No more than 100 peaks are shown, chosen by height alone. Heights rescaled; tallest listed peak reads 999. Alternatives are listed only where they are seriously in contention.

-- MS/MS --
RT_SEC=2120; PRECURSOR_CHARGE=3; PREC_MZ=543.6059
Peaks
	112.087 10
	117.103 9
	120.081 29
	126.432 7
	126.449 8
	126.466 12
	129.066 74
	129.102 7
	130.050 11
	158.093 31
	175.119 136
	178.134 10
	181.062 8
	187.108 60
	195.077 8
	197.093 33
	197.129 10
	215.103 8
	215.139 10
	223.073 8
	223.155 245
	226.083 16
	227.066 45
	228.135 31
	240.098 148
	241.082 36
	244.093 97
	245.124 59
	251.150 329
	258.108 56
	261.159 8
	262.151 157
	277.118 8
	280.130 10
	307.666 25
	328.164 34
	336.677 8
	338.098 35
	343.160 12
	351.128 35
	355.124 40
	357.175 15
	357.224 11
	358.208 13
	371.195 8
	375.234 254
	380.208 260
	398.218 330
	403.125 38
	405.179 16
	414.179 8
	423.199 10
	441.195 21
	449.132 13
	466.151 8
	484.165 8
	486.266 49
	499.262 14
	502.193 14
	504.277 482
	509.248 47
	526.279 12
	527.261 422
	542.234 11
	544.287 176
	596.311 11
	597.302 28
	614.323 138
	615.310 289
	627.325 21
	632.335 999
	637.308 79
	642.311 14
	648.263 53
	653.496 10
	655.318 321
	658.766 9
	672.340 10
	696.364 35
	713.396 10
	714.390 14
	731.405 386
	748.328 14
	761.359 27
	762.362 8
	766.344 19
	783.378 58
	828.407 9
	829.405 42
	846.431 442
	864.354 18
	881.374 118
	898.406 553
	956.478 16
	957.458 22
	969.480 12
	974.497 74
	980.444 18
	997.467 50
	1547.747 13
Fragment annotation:
175.12	y1
262.15	y2
375.23	y3
504.28	y4
632.34	y5
731.41	y6
846.43	y7
974.50	y8
251.15	b2
398.22	b3
527.26	b4
655.32	b5
328.16	b5^2+
783.38	b6
898.41	b7
997.47	b8
158.09	y1-NH3
245.12	y2-NH3
357.22	y3-H2O
358.21	y3-NH3
486.27	y4-H2O
614.32	y5-H2O
615.31	y5-NH3
307.67	y5-H2O^2+
713.40	y6-H2O
829.41	y7-NH3
956.48	y8-H2O
957.46	y8-NH3
380.21	b3-H2O
509.25	b4-H2O
637.31	b5-H2O
766.34	b6-NH3
881.37	b7-NH3
441.20	b7-NH3^2+
980.44	b8-NH3
223.16	a2
627.33	a5
969.48	a8
187.11	int(DV-CO)
215.10	int(DV)
228.14	int(VQ)
240.10	int(EQ-H2O)
244.09	int(QD)
258.11	int(EQ)
261.16	int(IF)
277.12	int(FE)
343.16	int(QDV)
357.18	int(VQE)
371.20	int(QEL)
405.18	int(FEQ)
112.09	Imm-R-NH3
120.08	Imm-F
First choice: HIFEQQDVQELSR, probability 0.99
Molecular formula: C70H109N21O24
Share of listed intensity explained: 87%
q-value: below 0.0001
Protein match: ubiquitinyl hydrolase 1 (SMACR_02643, A0A8S9A397)
Position in protein: 304-316
Precursor neutral mass: 1627.796 Da

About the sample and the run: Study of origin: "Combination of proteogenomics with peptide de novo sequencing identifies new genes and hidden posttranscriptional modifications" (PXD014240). Derived from Sordaria macrospora. Experimental condition: strain: R19027 (wild type); genotype: wild type; genome: PRJNA391581; material: mycelium; time: 7 days; medium: BMM liquid medium; method: trypsin digestion, pH 8. Enzyme: trypsin.